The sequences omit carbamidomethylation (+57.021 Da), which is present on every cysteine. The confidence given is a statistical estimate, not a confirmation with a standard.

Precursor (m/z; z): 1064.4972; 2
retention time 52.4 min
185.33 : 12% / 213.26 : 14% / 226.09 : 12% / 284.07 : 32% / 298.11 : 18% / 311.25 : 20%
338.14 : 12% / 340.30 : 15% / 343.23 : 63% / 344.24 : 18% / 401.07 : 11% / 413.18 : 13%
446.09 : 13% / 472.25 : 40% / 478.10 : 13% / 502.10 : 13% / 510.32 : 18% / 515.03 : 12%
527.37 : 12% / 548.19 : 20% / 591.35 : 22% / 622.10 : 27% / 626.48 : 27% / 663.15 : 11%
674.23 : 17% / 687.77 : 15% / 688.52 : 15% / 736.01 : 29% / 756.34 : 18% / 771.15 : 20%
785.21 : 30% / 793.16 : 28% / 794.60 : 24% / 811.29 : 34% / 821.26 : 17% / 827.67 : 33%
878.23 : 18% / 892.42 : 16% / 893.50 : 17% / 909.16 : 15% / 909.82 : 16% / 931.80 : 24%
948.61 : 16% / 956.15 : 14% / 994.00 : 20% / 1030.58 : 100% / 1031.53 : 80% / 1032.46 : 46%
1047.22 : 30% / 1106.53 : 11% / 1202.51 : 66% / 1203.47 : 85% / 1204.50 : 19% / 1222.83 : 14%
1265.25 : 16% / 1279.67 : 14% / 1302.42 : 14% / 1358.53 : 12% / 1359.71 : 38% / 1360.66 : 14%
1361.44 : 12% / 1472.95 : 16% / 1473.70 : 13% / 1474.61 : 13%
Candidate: VLAENENGVGDPCETAEPVK
ID confidence: 99%
Also possible: n/a
Modified residues: only the fixed ones | Formula: C88H142N24O35S | Calculated monoisotopic mass: 2126.9790 Da | Mass error: +0.4 ppm | Cleavages seen: 10 of 19 | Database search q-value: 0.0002 | From protein: Titin isoform X1 (ttn.1, A0AC58GHJ4) | Residues: 21782-21801 | Precursor neutral mass: 2126.980 Da | Residues the ladder does not order: V1-L2, E6-N7, G10-D11, P12-A16, P18-K20
Interpreted peaks: 1030.58 = y9; 1031.53 = y9 13C; 1202.51 = y11; 343.23 = y3; 472.25 = y4; 827.67 = b8; 284.07 = b3; 510.32 = b5-NH3; 756.34 = y7-NH3; 213.26 = b2; 413.18 = b4; 1358.53 = y13; 527.37 = b5; 185.33 = a2

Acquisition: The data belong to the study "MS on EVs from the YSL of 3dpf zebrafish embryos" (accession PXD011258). Species: Danio rerio. The sample: material: extracellular vesicles. Cleaved with trypsin. For these measurements the instrument was LTQ Orbitrap and fragmentation was done by HCD. Low-resolution MS/MS; allow 0.5 m/z on fragment masses.